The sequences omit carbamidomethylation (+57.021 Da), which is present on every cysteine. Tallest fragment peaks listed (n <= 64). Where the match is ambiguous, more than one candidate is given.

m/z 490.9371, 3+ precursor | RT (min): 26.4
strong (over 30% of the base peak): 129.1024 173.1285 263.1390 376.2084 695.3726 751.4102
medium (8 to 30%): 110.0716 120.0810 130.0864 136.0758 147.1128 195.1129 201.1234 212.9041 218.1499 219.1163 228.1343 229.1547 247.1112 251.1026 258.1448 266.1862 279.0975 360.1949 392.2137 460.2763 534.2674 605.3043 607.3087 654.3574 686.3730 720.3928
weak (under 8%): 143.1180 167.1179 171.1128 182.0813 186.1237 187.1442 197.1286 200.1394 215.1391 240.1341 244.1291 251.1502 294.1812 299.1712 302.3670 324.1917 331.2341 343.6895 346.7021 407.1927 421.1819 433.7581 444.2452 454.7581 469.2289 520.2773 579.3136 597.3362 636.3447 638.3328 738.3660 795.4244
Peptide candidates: {"SLKDYLPGHELAK": 0.99}
Modified residues: none
Molecular formula: C67H107N17O20
Calculated mass: 1469.7878 Da
Precursor mass error: +1.1 ppm
Matched intensity: 50%
Specificity: one end was not made by the enzyme
Order not shown by the fragments: S1-L2, K3-D4
Labelled peaks:
* 147.1128 = y1 +K
* 218.1499 = y2 +A
* 331.2341 = y3 +L
* 460.2763 = y4 +E
* 597.3362 = y5 +H
* 299.1712 = y5++
* 654.3574 = y6 +G
* 751.4102 = y7 +P
* 376.2084 = y7++
* 201.1234 = b2 +SL
* 444.2452 = b4 +KD
* 607.3087 = b5 +Y
* 720.3928 = b6 +L
* 129.1024 = y1-H2O
* 130.0864 = y1-NH3
* 200.1394 = y2-H2O
* 636.3447 = y6-H2O
* 173.1285 = a2
* 579.3136 = a5
* 407.1927 = internal KDY
* 421.1819 = internal PGHE
* 520.2773 = internal LKDY
* 534.2674 = internal PGHEL
* 605.3043 = internal PGHELA
* 110.0716 = H immonium
* 136.0758 = Y immonium

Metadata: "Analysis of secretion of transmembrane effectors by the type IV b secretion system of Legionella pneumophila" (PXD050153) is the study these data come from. The sample is from Legionella pneumophila. Digestion: trypsin. Spectra were recorded on Q Exactive using HCD fragmentation.